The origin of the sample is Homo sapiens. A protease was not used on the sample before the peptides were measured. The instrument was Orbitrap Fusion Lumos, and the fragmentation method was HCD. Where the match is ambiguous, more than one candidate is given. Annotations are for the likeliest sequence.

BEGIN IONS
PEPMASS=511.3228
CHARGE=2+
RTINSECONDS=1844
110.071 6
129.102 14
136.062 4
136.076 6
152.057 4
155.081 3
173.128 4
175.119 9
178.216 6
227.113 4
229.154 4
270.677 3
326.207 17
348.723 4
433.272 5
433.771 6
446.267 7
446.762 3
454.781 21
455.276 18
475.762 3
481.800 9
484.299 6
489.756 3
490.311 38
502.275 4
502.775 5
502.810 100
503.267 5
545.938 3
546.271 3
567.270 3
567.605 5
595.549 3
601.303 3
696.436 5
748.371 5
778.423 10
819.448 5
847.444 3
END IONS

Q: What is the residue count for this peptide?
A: The peptide has 9 residues.

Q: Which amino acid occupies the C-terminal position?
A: Leucine or isoleucine (L/I).

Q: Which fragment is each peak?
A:
229.154 → y2 +PL
326.207 → y3 +P
433.272 → y8++
270.677 → b4++
696.436 → b6 +GV
348.723 → b6++
502.810 → precursor-NH3++

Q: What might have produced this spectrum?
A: RRARGVPPL, 0.98
Likely co-fragmented peptide: SRNGSVFVR (2+), giving y1 175.119, b6 601.303, b7 748.371, y7 778.423, b8 847.444